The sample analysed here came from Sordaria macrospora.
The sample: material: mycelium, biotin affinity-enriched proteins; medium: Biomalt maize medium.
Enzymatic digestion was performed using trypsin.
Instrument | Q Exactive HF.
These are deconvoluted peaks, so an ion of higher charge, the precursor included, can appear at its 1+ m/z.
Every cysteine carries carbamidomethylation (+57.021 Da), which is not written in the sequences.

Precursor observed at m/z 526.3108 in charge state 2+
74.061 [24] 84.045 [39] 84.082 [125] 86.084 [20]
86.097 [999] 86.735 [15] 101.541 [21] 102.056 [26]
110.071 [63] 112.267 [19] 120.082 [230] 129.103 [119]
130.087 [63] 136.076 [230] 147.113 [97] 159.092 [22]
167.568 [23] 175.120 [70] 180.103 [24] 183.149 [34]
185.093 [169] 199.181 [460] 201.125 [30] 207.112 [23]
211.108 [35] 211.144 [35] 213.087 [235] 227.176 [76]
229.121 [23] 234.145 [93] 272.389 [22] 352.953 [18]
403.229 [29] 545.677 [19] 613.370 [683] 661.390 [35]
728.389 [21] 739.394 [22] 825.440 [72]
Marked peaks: y1 (175.12); y3 (403.23); y5 (613.37); y6 (728.39); y7 (825.44); b2 (227.18); a2 (199.18); int IP-CO (183.15); int PD-CO (185.09); int VE-CO (201.13); int VE-H2O (211.11); int IP (211.14); int PD (213.09); int VE (229.12); Imm-E-H2O (84.05); Imm-L/I (86.10); Imm-E (102.06)
Leading candidate: LIPDPLVER
Match confidence: near certain
PTMs: none | Elemental formula: C48H82N12O14 | Bonds covered: 5 of 8 | Protein match: Calcium-transporting ATPase (SMACR_03383, A0A8S8ZPZ8) | Species: Sordaria macrospora | Precursor neutral mass: 1050.607 Da | Order not fixed by the main ion series: P5-L6, V7-E8